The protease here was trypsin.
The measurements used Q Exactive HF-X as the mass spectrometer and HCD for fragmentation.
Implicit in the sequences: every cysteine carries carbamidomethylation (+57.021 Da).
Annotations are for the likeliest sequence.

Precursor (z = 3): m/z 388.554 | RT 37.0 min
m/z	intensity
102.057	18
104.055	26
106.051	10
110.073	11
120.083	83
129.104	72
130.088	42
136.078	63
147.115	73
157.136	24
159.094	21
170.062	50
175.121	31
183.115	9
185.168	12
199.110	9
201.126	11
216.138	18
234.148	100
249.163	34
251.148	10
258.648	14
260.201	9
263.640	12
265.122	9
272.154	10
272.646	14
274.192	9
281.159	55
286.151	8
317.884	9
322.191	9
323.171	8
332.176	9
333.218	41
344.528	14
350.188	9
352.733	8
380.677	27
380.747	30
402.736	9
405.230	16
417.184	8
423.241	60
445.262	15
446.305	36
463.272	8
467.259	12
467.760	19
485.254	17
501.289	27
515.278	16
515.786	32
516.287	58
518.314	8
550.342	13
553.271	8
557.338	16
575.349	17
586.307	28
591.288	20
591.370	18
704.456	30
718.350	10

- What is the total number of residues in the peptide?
  Residue count: 10.

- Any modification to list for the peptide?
  No, none to report.

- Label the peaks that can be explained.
  147.12 is y1; 234.15 is y2; 333.22 is y3; 446.31 is y4; 575.35 is y5; 718.35 is b6; 129.10 is y1-H2O; 130.09 is y1-NH3; 216.14 is y2-H2O; 557.34 is y5-H2O; 286.15 is b5-H2O++; 102.06 is imm. E; 120.08 is imm. F

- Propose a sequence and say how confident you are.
  PKDTFELVSK [0.99]